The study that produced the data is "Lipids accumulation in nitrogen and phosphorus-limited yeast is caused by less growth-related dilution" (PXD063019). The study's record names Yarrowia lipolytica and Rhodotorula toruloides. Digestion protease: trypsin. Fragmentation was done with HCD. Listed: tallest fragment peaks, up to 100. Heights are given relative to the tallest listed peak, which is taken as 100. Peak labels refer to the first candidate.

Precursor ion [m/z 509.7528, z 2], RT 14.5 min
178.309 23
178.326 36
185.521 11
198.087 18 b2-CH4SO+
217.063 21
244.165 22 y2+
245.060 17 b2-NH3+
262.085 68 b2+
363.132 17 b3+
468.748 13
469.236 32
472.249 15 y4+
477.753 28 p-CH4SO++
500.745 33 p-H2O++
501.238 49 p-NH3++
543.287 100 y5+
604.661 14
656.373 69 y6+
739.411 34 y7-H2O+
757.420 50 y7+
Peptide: M(ox)NTIANNPK
Confidence in the match: near certain, 99%
Modifications: oxidation on M1; Formula: C41H71N13O15S; Calculated mass: 1017.4913 Da; Precursor error: -0.3 ppm; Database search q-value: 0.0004; Measured neutral mass: 1017.491 Da; Order not shown by the fragments: M1-N2, P8-K9